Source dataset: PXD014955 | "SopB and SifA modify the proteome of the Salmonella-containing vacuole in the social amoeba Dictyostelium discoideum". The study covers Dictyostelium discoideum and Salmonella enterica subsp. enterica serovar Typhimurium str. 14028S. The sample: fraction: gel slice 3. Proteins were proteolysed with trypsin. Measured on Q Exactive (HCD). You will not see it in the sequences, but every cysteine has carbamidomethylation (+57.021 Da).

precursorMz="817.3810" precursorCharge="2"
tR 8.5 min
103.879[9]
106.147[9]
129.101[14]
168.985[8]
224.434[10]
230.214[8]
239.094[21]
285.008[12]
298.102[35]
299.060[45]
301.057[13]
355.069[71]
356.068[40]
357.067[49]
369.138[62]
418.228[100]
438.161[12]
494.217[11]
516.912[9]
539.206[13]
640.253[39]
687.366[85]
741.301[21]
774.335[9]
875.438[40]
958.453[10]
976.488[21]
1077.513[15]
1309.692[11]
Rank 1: [Gln->pyro-Glu]-QDAASTTTSTPATPSSK [90%]
Molecular formula: C66H108N18O30
Monoisotopic mass: 1632.7479 Da
Share of listed intensity explained: 55%
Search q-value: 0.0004
Precursor neutral mass: 1632.747 Da
Stretches of unproven order: Q1-A3, S5-T7, S9-T10, P11-T13, P14-K17
Peak labels:
103.879[9] <unassigned>
106.147[9] <unassigned>
129.101[14] <y1-H2O>
168.985[8] <unassigned>
224.434[10] <unassigned>
230.214[8] <unassigned>
239.094[21] <unassigned>
285.008[12] <unassigned>
298.102[35] <b3>
299.060[45] <unassigned>
301.057[13] <unassigned>
355.069[71] <unassigned>
356.068[40] <unassigned>
357.067[49] <unassigned>
369.138[62] <b4>
418.228[100] <y4>
438.161[12] <b5-H2O>
494.217[11] <unassigned>
516.912[9] <unassigned>
539.206[13] <b6-H2O>
640.253[39] <b7-H2O>
687.366[85] <y7>
741.301[21] <b8-H2O>
774.335[9] <unassigned>
875.438[40] <y9>
958.453[10] <unassigned>
976.488[21] <y10>
1077.513[15] <unassigned>
1309.692[11] <unassigned>